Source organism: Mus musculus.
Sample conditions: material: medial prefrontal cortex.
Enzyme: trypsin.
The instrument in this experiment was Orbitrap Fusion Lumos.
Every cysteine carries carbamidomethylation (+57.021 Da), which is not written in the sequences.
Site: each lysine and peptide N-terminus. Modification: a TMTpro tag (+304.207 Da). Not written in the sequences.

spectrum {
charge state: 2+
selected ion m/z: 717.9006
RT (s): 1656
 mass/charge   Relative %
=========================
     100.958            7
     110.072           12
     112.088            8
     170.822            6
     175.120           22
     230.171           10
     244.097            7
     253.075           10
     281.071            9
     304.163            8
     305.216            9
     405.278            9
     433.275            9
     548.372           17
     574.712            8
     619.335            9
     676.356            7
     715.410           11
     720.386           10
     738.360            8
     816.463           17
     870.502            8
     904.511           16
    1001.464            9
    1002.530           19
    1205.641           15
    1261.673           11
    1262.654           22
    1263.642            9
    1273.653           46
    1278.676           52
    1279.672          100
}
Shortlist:
  QGETLALNER (99%)
Monoisotopic mass: 1433.7799 Da; Share of listed intensity explained: 28%; Backbone bonds with an ion: 6 of 9; Observed mass: 1433.787 Da
Annotation: y1 175.120; y9 1002.530; y7 816.463; b6 904.511; y6 715.410; b4 720.386; a1 405.278; b3 619.335; b1 433.275; cleaved tag 305.216; y2 304.163; imm R-NH3 112.088